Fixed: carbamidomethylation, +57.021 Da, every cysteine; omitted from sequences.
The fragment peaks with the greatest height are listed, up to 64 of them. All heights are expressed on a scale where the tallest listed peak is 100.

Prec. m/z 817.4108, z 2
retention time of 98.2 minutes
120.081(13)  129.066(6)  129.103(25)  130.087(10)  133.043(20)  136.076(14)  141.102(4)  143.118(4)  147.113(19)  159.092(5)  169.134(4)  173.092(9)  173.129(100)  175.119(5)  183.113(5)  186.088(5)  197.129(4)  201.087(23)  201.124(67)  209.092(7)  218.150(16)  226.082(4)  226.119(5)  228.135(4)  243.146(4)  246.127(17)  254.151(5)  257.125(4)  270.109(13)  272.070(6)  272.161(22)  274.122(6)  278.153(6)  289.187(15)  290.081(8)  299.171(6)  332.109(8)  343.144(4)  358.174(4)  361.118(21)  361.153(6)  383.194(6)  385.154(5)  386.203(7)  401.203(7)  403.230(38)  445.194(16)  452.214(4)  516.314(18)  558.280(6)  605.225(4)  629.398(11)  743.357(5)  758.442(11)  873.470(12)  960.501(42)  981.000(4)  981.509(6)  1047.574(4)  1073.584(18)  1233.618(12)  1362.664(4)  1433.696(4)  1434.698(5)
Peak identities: 147.11 y1, 218.15 y2, 289.19 y3, 403.23 y4, 516.31 y5, 629.40 y6, 758.44 y7, 873.47 y8, 960.50 y9, 1073.58 y10, 1233.62 y11, 1362.66 y12, 1433.70 y13, 201.12 b2, 272.16 b3, 401.20 b4, 129.10 y1-H2O, 130.09 y1-NH3, 386.20 y4-NH3, 183.11 b2-H2O, 254.15 b3-H2O, 383.19 b4-H2O, 173.13 a2, 173.09 int. AE-CO, 186.09 int. NA, 201.09 int. AE, 228.14 int. IN, 246.13 int. CL-CO, 257.13 int. NAA, 272.07 int. EC-H2O, 274.12 int. CL, 290.08 int. EC, 299.17 int. INA, 332.11 int. SDE, 343.14 int. CLS-H2O, 361.12 int. AEC, 361.15 int. CLS, 445.19 int. LSDE, 133.04 imm. C(cam), 1434.70 y13 iso1
Match: SIAECLSDELINAAK
P(correct): 0.99
PTMs: only the fixed ones
Elemental formula: C68H116N18O26S
Theoretical neutral mass: 1632.8029 Da
Precursor error: +2.5 ppm
Bonds covered: 13 of 14
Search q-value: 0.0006
Neutral mass: 1632.807 Da
Order taken from the database: S1-I2

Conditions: Peptides were produced with trypsin as the protease. Instrument and fragmentation method: Q Exactive, HCD.